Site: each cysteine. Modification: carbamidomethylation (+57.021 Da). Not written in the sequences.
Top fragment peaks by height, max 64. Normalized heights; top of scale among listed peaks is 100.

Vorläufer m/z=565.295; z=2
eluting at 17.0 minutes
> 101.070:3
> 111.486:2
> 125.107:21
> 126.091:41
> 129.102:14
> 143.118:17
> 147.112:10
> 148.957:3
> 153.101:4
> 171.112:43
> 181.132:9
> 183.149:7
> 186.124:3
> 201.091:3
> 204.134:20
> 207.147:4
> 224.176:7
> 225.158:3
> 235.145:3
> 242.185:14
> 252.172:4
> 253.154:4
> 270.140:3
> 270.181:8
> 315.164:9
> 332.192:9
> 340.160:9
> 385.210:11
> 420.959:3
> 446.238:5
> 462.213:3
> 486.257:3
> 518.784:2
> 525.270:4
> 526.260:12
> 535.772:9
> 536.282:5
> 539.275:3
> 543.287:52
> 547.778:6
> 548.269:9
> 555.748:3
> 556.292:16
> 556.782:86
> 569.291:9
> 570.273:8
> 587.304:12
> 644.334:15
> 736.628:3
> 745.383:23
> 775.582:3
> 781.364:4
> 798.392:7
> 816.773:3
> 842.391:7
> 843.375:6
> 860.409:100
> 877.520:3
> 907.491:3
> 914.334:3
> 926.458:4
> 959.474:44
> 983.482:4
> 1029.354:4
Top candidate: [+42.0106]-KVDTTPNQGK, confident, 99%
Modifications: acetylation on the N-terminus | Theoretical neutral mass: 1128.5775 Da | Bonds covered: 9 of 9 | Protein's organism: Homo sapiens | Precursor neutral mass: 1128.575 Da | Stretches of unproven order: none
Fragment ions: 147.112: y1, 204.134: y2, 332.192: y3, 446.238: y4, 543.287: y5, 644.334: y6, 745.383: y7, 860.409: y8, 959.474: y9, 171.112: b1, 270.181: b2, 385.210: b3, 486.257: b4, 587.304: b5, 798.392: b7, 926.458: b8, 983.482: b9, 129.102: y1-H2O, 186.124: y2-H2O, 315.164: y3-NH3, 526.260: y5-NH3, 842.391: y8-H2O, 843.375: y8-NH3, 252.172: b2-H2O, 253.154: b2-NH3, 569.291: b5-H2O, 570.273: b5-NH3, 781.364: b7-NH3, 143.118: a1, 242.185: a2, 556.292: precursor-H2O²⁺, 556.782: precursor-NH3²⁺, 340.160: PNQ internal, 101.070: imm(Q)

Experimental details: This one is from Homo sapiens. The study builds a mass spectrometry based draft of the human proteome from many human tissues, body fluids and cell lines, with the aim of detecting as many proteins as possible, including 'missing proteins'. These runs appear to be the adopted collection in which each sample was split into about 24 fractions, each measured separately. Protein digestion was performed with trypsin. Fragment ions were generated by HCD.